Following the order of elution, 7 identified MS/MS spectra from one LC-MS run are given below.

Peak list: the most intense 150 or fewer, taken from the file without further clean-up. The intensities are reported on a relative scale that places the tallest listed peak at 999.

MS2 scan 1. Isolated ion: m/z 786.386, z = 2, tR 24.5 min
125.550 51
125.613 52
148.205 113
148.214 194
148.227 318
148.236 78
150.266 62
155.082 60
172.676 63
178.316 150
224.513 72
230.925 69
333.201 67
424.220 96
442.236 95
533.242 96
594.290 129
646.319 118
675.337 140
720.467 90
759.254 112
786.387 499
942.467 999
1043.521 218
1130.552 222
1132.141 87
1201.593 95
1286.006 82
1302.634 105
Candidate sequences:
1. PTATASTPAGAPEASSR, probability 90%
Modifications: none
Matched intensity: 54%
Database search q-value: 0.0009
Organism: Rhodotorula toruloides
Peak identities:
646.319: y6
942.467: y10
1043.521: y11
1130.552: y12
1201.593: y13
1302.634: y14
442.236: b5
424.220: b5-H2O
786.387: precursor^2

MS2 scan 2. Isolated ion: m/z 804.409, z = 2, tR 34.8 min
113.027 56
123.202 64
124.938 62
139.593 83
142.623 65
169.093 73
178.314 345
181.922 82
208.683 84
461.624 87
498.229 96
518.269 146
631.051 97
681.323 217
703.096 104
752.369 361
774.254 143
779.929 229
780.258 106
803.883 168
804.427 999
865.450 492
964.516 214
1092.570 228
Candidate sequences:
1. VSGGNTQVIAYSQQR, probability 90%
Modifications: none
Matched intensity: 40%
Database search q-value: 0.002
Peak identities:
518.269: y4
681.323: y5
752.369: y6
865.450: y7
964.516: y8
1092.570: y9
169.093: b2-H2O
498.229: b6-H2O

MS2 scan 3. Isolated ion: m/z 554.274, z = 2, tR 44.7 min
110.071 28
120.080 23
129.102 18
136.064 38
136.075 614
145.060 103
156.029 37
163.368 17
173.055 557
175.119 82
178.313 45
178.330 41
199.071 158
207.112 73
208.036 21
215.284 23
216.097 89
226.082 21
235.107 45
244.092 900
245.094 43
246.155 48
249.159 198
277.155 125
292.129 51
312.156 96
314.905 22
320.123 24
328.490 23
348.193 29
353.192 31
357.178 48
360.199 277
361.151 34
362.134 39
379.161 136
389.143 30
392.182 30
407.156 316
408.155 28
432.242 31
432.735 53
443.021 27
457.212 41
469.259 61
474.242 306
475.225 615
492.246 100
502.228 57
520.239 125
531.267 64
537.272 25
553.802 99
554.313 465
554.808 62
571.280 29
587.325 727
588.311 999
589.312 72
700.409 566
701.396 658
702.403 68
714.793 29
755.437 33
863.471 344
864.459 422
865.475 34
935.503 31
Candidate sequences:
1. DGAYLLN[+0.9840]NAR, probability 90%
Modifications: deamidation on N7
Matched intensity: 66%
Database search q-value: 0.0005
Peak identities:
175.119: y1
246.155: y2
360.199: y3
475.225: y4
588.311: y5
701.396: y6
864.459: y7
432.735: y7^2
935.503: y8
173.055: b2
244.092: b3
407.156: b4
520.239: b5
457.212: y4-H2O
571.280: y5-NH3
226.082: b3-H2O
389.143: b4-H2O
502.228: b5-H2O
145.060: a2
216.097: a3
379.161: a4
492.246: a5
207.112: internal-AY-CO
235.107: internal-AY
249.159: internal-YL-CO
277.155: internal-YL
292.129: internal-GAY
348.193: internal-AYL
136.075: imm. Y
245.094: b3+i
408.155: b4+i
589.312: y5+i
702.403: y6+i

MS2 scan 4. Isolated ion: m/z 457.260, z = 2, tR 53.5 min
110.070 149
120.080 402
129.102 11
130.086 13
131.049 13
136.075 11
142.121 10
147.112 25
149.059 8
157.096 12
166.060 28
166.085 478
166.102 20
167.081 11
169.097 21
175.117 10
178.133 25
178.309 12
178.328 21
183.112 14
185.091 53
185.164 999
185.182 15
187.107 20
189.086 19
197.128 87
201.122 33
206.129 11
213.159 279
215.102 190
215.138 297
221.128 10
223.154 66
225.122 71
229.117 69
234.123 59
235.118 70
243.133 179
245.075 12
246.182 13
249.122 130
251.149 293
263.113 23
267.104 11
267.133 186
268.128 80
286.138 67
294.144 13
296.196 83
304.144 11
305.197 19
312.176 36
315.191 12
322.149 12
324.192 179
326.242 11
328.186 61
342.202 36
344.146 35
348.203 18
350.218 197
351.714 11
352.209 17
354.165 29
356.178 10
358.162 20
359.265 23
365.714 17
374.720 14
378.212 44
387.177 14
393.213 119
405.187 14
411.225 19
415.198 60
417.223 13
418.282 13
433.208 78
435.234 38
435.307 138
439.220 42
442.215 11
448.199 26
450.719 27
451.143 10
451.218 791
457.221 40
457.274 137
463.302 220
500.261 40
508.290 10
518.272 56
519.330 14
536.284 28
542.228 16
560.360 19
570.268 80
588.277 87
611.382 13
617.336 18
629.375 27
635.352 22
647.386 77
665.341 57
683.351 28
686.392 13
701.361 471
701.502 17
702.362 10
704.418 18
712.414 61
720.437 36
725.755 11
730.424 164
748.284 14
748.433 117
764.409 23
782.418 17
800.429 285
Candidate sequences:
1. LVLHPSTF, probability 99%
Modifications: none
Matched intensity: 68%
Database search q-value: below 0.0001
Peak identities:
166.085: y1
267.133: y2
354.165: y3
451.218: y4
588.277: y5
701.361: y6
800.429: y7
213.159: b2
326.242: b3
463.302: b4
560.360: b5
647.386: b6
748.433: b7
374.720: b7^2
249.122: y2-H2O
433.208: y4-H2O
570.268: y5-H2O
683.351: y6-H2O
782.418: y7-H2O
629.375: b6-H2O
315.191: b6-H2O^2
730.424: b7-H2O
365.714: b7-H2O^2
185.164: a2
435.307: a4
720.437: a7
157.096: internal-PS-CO
167.081: internal-PS-H2O
185.091: internal-PS
189.086: internal-ST
223.154: internal-LH-CO
235.118: internal-HP
251.149: internal-LH
268.128: internal-PST-H2O
286.138: internal-PST
322.149: internal-HPS
348.203: internal-LHP
350.218: internal-VLH
435.234: internal-LHPS
110.070: imm. H
120.080: imm. F
702.362: y6+i

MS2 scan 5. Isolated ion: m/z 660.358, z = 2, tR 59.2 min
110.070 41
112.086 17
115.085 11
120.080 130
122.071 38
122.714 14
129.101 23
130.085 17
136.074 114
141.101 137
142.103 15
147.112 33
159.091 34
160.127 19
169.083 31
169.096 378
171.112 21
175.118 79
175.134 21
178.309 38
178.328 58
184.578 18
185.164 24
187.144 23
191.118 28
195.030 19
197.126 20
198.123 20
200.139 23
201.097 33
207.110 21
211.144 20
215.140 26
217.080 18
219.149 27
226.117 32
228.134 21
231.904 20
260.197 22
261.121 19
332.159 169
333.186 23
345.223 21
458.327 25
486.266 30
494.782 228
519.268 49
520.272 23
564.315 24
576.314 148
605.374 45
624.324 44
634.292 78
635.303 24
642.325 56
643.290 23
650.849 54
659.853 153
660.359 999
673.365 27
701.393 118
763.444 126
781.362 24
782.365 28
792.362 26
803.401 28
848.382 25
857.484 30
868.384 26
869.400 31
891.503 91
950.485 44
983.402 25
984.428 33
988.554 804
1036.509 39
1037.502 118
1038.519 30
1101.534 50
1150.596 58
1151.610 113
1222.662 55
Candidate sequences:
1. PAYPQSAFLVAR, probability 99%
Modifications: none
Matched intensity: 65%
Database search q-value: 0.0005
Organism: Rhodotorula toruloides
Peak identities:
175.118: y1
345.223: y3
605.374: y5
763.444: y7
891.503: y8
988.554: y9
494.782: y9^2
1151.610: y10
576.314: y10^2
1222.662: y11
169.096: b2
332.159: b3
486.266: y9-NH3^2
141.101: a2
660.359: precursor^2
171.112: internal-VA
198.123: internal-PQ-CO
226.117: internal-PQ
261.121: internal-YP
112.086: imm. R-NH3
120.080: imm. F
136.074: imm. Y
142.103: a2+i

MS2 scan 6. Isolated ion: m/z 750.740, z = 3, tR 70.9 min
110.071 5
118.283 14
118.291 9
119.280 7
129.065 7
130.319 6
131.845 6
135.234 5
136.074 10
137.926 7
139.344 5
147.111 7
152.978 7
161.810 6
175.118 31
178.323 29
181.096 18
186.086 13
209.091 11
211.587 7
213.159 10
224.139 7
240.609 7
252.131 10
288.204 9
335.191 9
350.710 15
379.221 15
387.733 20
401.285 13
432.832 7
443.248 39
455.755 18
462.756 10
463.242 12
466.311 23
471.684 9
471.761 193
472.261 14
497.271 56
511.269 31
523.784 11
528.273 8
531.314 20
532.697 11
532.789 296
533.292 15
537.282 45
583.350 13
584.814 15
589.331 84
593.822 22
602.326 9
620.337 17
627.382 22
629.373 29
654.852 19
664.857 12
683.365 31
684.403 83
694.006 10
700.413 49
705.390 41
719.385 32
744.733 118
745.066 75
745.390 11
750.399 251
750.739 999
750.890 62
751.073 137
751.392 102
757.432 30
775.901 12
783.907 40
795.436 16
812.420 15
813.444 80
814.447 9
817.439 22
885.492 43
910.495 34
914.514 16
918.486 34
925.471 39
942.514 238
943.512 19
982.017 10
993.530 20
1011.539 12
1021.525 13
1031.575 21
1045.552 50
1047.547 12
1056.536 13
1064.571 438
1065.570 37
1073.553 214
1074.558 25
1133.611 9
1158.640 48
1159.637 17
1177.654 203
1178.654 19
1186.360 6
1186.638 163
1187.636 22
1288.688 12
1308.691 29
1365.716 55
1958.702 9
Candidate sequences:
1. RPVIYAGQGMLAT[-18.0106]PEGPELLR, probability 85%
Modifications: dehydration on T13
Matched intensity: 83%
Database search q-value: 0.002
Peak identities:
175.118: y1
288.204: y2
401.285: y3
627.382: y5
684.403: y6
813.444: y7
910.495: y8
455.755: y8^2
993.530: y9
497.271: y9^2
1064.571: y10
532.789: y10^2
1177.654: y11
589.331: y11^2
1308.691: y12
654.852: y12^2
1365.716: y13
683.365: y13^2
775.901: y15^2
1047.547: y20^2
466.311: b4
629.373: b5
700.413: b6
350.710: b6^2
757.432: b7
379.221: b7^2
885.492: b8
443.248: b8^2
942.514: b9
471.761: b9^2
1073.553: b10
537.282: b10^2
1186.638: b11
593.822: b11^2
719.385: b14^2
783.907: b15^2
812.420: b16^2
925.471: b18^2
795.436: y7-H2O
523.784: y10-H2O^2
462.756: b9-H2O^2
463.242: b9-NH3^2
1056.536: b10-NH3
528.273: b10-H2O^2
584.814: b11-H2O^2
620.337: b12-H2O^2
914.514: a9
1045.552: a10
1158.640: a11
744.733: precursor-H2O^3
750.739: precursor^3
129.065: internal-AG
181.096: internal-T[-18.0106]P
186.086: internal-GQ
213.159: internal-VI
136.074: imm. Y
472.261: b9^2+i
533.292: y10^2+i
745.066: precursor-H2O^3+i
751.073: precursor^3+i
814.447: y7+i
943.512: b9+i
1065.570: y10+i
1074.558: b10+i
1159.637: a11+i
1178.654: y11+i
1187.636: b11+i

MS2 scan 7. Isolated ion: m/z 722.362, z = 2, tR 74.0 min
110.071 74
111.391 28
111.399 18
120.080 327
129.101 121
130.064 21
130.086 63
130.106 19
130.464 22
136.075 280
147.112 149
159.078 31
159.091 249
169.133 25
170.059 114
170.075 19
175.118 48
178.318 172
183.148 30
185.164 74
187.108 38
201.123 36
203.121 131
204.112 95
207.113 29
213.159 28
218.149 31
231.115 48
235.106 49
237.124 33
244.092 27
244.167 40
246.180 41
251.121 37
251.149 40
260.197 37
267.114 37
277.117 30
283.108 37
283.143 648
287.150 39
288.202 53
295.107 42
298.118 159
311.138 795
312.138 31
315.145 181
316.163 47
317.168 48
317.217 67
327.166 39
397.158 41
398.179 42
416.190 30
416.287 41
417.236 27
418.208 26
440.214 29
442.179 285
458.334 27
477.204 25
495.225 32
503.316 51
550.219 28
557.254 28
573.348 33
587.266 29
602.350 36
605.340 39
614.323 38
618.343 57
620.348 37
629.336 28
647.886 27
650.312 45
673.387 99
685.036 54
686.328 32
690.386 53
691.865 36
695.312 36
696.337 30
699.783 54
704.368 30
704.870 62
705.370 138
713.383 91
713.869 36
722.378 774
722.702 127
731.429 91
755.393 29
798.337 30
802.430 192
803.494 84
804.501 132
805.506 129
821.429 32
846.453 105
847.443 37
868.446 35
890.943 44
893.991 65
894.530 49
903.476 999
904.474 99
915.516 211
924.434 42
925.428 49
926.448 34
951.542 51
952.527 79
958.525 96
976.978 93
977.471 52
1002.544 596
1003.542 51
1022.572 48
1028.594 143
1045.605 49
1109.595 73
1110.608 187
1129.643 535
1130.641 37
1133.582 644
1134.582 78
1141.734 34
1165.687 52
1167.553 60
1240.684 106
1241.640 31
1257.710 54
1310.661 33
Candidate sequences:
1. FYMVGDIDSVVAK, probability 99%
Modifications: none
Matched intensity: 44%
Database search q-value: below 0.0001
Peak identities:
147.112: y1
218.149: y2
317.217: y3
416.287: y4
503.316: y5
618.343: y6
731.429: y7
846.453: y8
903.476: y9
1002.544: y10
1133.582: y11
311.138: b2
442.179: b3
129.101: y1-H2O
130.086: y1-NH3
201.123: y2-NH3
283.143: a2
187.108: internal-SV
203.121: internal-MV-CO
231.115: internal-MV
120.080: imm. F
136.075: imm. Y
130.106: y1-H2O+i
904.474: y9+i
1003.542: y10+i
1134.582: y11+i

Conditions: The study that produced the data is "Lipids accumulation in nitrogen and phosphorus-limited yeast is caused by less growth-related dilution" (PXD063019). The study's record names Yarrowia lipolytica and Rhodotorula toruloides. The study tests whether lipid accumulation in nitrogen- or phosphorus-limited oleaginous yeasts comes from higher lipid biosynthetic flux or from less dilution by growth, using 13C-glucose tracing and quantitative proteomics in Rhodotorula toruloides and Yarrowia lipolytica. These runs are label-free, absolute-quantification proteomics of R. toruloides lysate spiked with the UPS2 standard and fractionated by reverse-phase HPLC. Conditions of this sample: strain: IFO0880; material: cells; method: label-free data-dependent acquisition, Orbitrap Fusion Lumos. Protein digestion was performed with trypsin. Ion dissociation was performed by HCD.